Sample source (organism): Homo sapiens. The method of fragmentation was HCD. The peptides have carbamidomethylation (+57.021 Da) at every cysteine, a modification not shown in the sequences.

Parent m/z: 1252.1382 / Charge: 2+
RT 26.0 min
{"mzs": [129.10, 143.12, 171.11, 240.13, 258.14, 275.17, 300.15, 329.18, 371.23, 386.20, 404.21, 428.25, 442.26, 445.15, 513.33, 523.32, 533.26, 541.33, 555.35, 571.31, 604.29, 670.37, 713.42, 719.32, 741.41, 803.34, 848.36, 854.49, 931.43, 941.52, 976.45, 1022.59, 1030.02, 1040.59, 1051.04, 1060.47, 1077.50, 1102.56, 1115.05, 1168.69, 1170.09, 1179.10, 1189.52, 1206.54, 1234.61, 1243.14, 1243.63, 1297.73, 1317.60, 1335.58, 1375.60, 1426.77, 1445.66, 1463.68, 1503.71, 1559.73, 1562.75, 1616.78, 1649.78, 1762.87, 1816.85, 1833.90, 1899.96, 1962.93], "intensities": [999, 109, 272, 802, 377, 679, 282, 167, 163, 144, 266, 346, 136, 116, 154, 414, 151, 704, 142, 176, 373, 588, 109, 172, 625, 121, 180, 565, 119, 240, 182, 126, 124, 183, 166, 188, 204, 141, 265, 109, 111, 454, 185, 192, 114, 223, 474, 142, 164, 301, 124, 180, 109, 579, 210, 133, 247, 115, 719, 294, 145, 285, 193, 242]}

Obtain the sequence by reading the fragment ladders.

At charge 2+, a precursor m/z of 1252.1382 gives a neutral mass of 2502.262 Da.

Starting from water plus a proton (19.018), the y series reads from the C-terminus:
y2 275.17: +256.15 = a gap that fits K + Q (order open)
y3 404.21: +129.04 = E
y4 533.26: +129.05 = E
y5 604.29: +71.03 = A
y6 719.32: +115.03 = D
y7 848.36: +129.04 = E
y8 976.45: +128.09 = K
y9 1077.50: +101.05 = T
y10 1206.54: +129.04 = E
y11 1335.58: +129.04 = E
y12 1463.68: +128.10 = K
y13 1562.75: +99.07 = V
y14 1649.78: +87.03 = S
y15 1762.87: +113.09 = L/I
y16 1833.90: +71.03 = A
y17 1962.93: +129.03 = E
Intact peptide (MH+) less the final y ion: 540.34 = a stretch of undetermined residues

b series, reading in from the N-terminus, initial value a proton (1.007):
b2 171.11: +170.10 = a gap that fits A + V, or G + L/I (order open)
b3 300.15: +129.04 = E
b4 428.25: +128.10 = K
b5 541.33: +113.08 = L/I
b6 670.37: +129.04 = E
b7 741.41: +71.04 = A
b8 854.49: +113.08 = L/I
b9 941.52: +87.03 = S
b10 1040.59: +99.07 = V
b11 1168.69: +128.10 = K
b12 1297.73: +129.04 = E
b13 1426.77: +129.04 = E

Result: [170.10 Da]EKLEALSVKEETKEDAEE[256.15 Da], incomplete where a mass is shown. L = Leu or Ile.

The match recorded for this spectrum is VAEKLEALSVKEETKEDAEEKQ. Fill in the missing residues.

170.10 = VA (calculated 170.106)
256.15 = KQ (calculated 256.154)
The whole peptide comes to 2502.270 Da, against 2502.262 measured.

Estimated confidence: confident, 99%
Fragment ions: [(275.17, "y(2)"), (404.21, "y(3)"), (533.26, "y(4)"), (604.29, "y(5)"), (719.32, "y(6)"), (848.36, "y(7)"), (976.45, "y(8)"), (1077.50, "y(9)"), (1206.54, "y(10)"), (1335.58, "y(11)"), (1463.68, "y(12)"), (1562.75, "y(13)"), (1649.78, "y(14)"), (1762.87, "y(15)"), (1833.90, "y(16)"), (1962.93, "y(17)"), (1102.56, "y(19)++"), (171.11, "b(2)"), (300.15, "b(3)"), (428.25, "b(4)"), (541.33, "b(5)"), (670.37, "b(6)"), (741.41, "b(7)"), (854.49, "b(8)"), (941.52, "b(9)"), (1040.59, "b(10)"), (1168.69, "b(11)"), (1297.73, "b(12)"), (1426.77, "b(13)"), (1115.05, "b(20)++"), (1179.10, "b(21)++"), (258.14, "y(2)-NH3"), (386.20, "y(3)-H2O"), (1060.47, "y(9)-NH3"), (1189.52, "y(10)-NH3"), (1445.66, "y(12)-H2O"), (523.32, "b(5)-H2O"), (1022.59, "b(10)-H2O"), (1170.09, "b(21)-H2O++"), (143.12, "a(2)"), (513.33, "a(5)"), (713.42, "a(7)"), (1243.14, "precursor-H2O++"), (1243.63, "precursor-NH3++"), (329.18, "internal AEK"), (371.23, "internal EKL"), (442.26, "internal AEKL"), (445.15, "internal EDAE")]